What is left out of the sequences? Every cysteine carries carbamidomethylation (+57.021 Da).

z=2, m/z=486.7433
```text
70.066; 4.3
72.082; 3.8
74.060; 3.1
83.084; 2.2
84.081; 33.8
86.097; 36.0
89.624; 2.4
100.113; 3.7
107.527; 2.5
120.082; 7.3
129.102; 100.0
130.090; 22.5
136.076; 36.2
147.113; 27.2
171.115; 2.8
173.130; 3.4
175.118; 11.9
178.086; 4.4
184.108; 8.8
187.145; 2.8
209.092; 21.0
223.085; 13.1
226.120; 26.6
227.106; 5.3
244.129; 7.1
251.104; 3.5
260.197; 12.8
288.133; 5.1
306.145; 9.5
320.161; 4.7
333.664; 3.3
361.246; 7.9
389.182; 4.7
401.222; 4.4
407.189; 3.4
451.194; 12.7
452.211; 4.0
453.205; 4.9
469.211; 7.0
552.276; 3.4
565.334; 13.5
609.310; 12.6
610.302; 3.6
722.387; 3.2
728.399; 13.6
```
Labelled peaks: 175.118 [y1], 453.205 [y3], 552.276 [y4], 609.310 [y5], 722.387 [y6], 251.104 [b2], 320.161 [internal GVY], 72.082 [imm V], 86.097 [imm L/I], 136.076 [imm Y]
Rank 1: YSIGVYDR
ID confidence: moderate
Close rivals: YSLGVYDR (very low)
These differ only by I and L, which have the same mass.
Probable co-eluting peptide: DKYGFTIK/2 at m/z 486.26, with 147.113 [y1], 244.129 [b2], 260.197 [y2], 361.246 [y3], 407.189 [b3], 565.334 [y5], 728.399 [y6]

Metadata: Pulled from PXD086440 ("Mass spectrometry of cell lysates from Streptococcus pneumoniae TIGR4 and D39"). Species in the dataset: Streptococcus pneumoniae TIGR4 and Streptococcus pneumoniae D39. Recorded for this sample: strain: TIGR4; genotype: wild type; material: cell lysate; extract: size-exclusion fractions 4-5, >10 kDa, SDS-PAGE band. The proteins had been digested by trypsin. Instrument = Q Exactive HF.